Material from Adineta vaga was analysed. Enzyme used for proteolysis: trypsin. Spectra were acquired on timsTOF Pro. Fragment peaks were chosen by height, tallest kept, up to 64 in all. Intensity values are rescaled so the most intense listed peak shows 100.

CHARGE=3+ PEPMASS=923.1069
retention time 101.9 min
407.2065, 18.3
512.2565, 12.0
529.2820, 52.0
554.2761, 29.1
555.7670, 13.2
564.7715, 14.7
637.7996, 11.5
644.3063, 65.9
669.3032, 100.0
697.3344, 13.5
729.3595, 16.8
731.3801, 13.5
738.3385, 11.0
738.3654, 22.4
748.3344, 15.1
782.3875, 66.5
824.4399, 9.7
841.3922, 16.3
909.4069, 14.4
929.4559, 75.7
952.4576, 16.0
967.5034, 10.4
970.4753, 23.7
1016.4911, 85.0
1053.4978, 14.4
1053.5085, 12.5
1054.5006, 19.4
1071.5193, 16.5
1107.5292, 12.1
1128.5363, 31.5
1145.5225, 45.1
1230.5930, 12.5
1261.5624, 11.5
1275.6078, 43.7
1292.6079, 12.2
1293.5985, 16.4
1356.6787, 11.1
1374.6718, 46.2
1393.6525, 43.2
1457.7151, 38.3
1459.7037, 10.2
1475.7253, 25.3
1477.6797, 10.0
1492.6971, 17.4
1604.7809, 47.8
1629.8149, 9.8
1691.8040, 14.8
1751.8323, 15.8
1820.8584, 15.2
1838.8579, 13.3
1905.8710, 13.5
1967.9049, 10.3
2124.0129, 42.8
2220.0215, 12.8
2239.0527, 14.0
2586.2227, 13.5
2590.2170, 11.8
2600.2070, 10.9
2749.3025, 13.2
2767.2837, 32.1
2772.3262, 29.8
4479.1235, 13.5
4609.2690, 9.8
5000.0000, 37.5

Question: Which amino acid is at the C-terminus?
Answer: Arginine, written R.

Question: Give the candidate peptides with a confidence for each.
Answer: IMANVDPTQTGFVTFESFLDFMTR - high, 99%

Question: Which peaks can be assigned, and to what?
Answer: [(407.2065, "y3"), (512.2565, "b5-NH3"), (529.2820, "b5"), (554.2761, "y4"), (637.7996, "y10-H2O++"), (644.3063, "b6"), (669.3032, "y5"), (697.3344, "y11++"), (738.3385, "y12-NH3++"), (782.3875, "y6"), (929.4559, "y7"), (952.4576, "b9-H2O"), (970.4753, "b9"), (1016.4911, "y8"), (1053.5085, "b10-H2O"), (1054.5006, "b10-NH3"), (1071.5193, "b10"), (1128.5363, "b11"), (1145.5225, "y9"), (1275.6078, "b12"), (1292.6079, "y10"), (1356.6787, "b13-H2O"), (1374.6718, "b13"), (1393.6525, "y11"), (1457.7151, "b14-H2O"), (1475.7253, "b14"), (1492.6971, "y12"), (1604.7809, "b15-H2O"), (1751.8323, "b16"), (1820.8584, "b17-H2O"), (1838.8579, "b17"), (1967.9049, "b18-H2O"), (2124.0129, "y18"), (2239.0527, "y19")]

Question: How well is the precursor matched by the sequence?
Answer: The error is -1.6 ppm, given a calculated m/z of 923.1084.